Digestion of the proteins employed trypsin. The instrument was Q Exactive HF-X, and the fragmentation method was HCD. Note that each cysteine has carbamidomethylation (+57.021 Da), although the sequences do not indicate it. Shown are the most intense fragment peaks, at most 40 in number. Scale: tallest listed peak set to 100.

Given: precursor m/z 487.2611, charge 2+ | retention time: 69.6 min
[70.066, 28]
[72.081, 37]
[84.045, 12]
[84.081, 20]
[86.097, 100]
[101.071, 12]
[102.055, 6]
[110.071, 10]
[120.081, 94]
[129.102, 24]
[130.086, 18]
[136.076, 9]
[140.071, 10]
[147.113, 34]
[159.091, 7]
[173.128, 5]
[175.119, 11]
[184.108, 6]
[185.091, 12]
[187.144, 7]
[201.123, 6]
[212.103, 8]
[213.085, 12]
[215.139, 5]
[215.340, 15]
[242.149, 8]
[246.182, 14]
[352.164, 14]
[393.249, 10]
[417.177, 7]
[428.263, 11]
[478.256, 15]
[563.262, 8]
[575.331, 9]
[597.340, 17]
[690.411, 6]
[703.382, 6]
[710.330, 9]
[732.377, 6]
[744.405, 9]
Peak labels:
147.11 y1 +K
246.18 y2 +V
393.25 y3 +F
597.34 y5 +GF
744.41 y6 +F
129.10 y1-H2O
130.09 y1-NH3
212.10 b2-H2O
213.09 b2-NH3
417.18 b4-NH3
563.26 b5-H2O
710.33 b6-H2O
101.07 a1
478.26 parent-H2O++
352.16 FGF internal
72.08 imm V
84.05 imm Q-NH3
84.08 imm K-NH3
120.08 imm F
Proposed sequence: QTFGFFVK
Assignment confidence: 99%
Alternatives: none in contention
Modified residues: none
Formula: C49H68N10O11
Precursor error: +0.8 ppm
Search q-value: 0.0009
Measured neutral mass: 972.508 Da
Residues whose order the peaks leave open: Q1-T2, G4-F5